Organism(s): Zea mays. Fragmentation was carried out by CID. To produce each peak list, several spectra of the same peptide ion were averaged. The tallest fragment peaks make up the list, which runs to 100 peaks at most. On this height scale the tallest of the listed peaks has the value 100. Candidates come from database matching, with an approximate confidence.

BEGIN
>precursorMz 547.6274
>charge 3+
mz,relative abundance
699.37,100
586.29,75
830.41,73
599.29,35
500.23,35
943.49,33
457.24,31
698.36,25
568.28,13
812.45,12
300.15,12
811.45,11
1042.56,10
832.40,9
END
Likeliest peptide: DAIEAVVLMIENPAR
Estimated probability: 0.99
PTMs: none
Assigned peaks: 300.15 is b3+, 457.24 is y4+, 500.23 is b5+, 568.28 is y5-H2O+, 586.29 is y5+, 599.29 is b6+, 698.36 is b7+, 699.37 is y6+, 811.45 is b8+, 830.41 is y7+, 943.49 is y8+, 1042.56 is y9+